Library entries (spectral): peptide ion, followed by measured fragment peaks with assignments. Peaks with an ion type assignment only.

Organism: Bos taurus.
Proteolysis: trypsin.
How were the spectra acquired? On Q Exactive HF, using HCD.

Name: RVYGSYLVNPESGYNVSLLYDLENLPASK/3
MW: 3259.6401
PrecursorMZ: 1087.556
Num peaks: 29
147.113 6 y(1)
169.096 4 int PA
227.102 6 int PE
227.175 5 int LL
234.145 13 y(2)
305.182 5 y(3)
384.224 4 y(4)-H2O
402.235 100 y(4)
515.319 6 y(5)
629.363 11 y(6)
648.263 9 int PESGYN
726.363 8 b(6)
758.402 10 y(7)
839.449 14 b(7)
871.489 11 y(8)
899.939 6 b(16)^2+
910.510 7 a(8)
938.510 46 b(8)
986.516 21 y(9)
1052.553 62 b(9)
1149.576 40 y(10)
1262.661 24 y(11)
1278.651 9 b(11)
1365.680 9 b(12)
1375.731 6 y(12)
1462.778 24 y(13)
1561.830 4 y(14)
1585.757 6 b(14)
1675.870 5 y(15)
Reliability: confident